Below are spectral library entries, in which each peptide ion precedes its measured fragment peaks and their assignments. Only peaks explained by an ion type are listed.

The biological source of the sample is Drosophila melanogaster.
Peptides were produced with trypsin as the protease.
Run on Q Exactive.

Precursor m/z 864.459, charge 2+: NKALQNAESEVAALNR
175.119 : 39 = y1
226.119 : 45 = b2-NH3
243.145 : 37 = b2
289.161 : 14 = y2
296.169 : 13 = b3-H2O
314.181 : 62 = b3
427.267 : 39 = b4
473.286 : 17 = y4
544.318 : 30 = y5
643.392 : 13 = y6
740.406 : 14 = b7
855.942 : 40 = p-NH3++
859.460 : 44 = y8
988.507 : 47 = y9
1059.542 : 37 = y10
1173.588 : 83 = y11
1284.625 : 32 = y12-NH3
1301.646 : 100 = y12
1414.719 : 100 = y13
1485.772 : 89 = y14
Est. probability: 99%

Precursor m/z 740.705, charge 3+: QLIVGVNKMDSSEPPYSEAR
175.118 : 5 = y1
214.154 : 27 = a2
224.139 : 16 = b2-H2O
225.123 : 3 = b2-NH3
242.149 : 20 = b2
243.145 : 7 = int NK
246.156 : 11 = y2
337.222 : 9 = b3-H2O
338.206 : 8 = b3-NH3
355.233 : 15 = b3
361.676 : 11 = y6++
410.203 : 55 = y7++
436.290 : 4 = b4-H2O
437.277 : 4 = b4-NH3
462.230 : 6 = y4
493.314 : 2 = b5-H2O
494.296 : 6 = b5-NH3
540.796 : 3 = b10-H2O++
592.382 : 6 = b6-H2O
593.368 : 3 = b6-NH3
625.294 : 6 = y5
706.424 : 3 = b7-H2O
722.346 : 36 = y6
735.031 : 4 = p-NH3+++
748.844 : 3 = y13++
801.387 : 3 = y7-H2O
802.366 : 5 = y7-NH3
805.864 : 5 = y14++
819.398 : 100 = y7
875.390 : 3 = y16-NH3++
883.905 : 10 = y16++
933.440 : 10 = y17++
989.982 : 13 = y18++
1035.475 : 9 = y9
1081.571 : 3 = b10-NH3
1122.498 : 15 = y10
1237.530 : 17 = y11
1368.571 : 16 = y12
1383.703 : 5 = b13-H2O
1384.671 : 5 = b13-NH3
1610.705 : 2 = y14
Est. probability: 99%

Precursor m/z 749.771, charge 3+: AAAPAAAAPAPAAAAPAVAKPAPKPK
169.097 : 32 = int AP
186.123 : 6 = a3
214.118 : 6 = b3
226.156 : 5 = y2-H2O
240.134 : 51 = int AAP
244.165 : 15 = y2
283.177 : 10 = a4
285.154 : 6 = int AAAA
311.171 : 67 = b4
337.187 : 12 = int APAP
354.211 : 22 = a5
382.208 : 70 = b5
408.223 : 12 = int PAPAA
425.252 : 5 = a6
453.246 : 31 = b6
467.300 : 3 = int PAVAK
479.263 : 19 = int PAAAAP
524.283 : 26 = b7
595.318 : 15 = b8
637.403 : 27 = y6
742.951 : 58 = y16++
778.472 : 4 = y17++
826.996 : 95 = y18++
836.535 : 11 = y8
862.511 : 31 = y19++
898.028 : 4 = y20++
1017.597 : 6 = y23++
1103.694 : 100 = y11
1174.735 : 22 = y12
1245.766 : 14 = y13
1484.896 : 17 = y16
Est. probability: 99%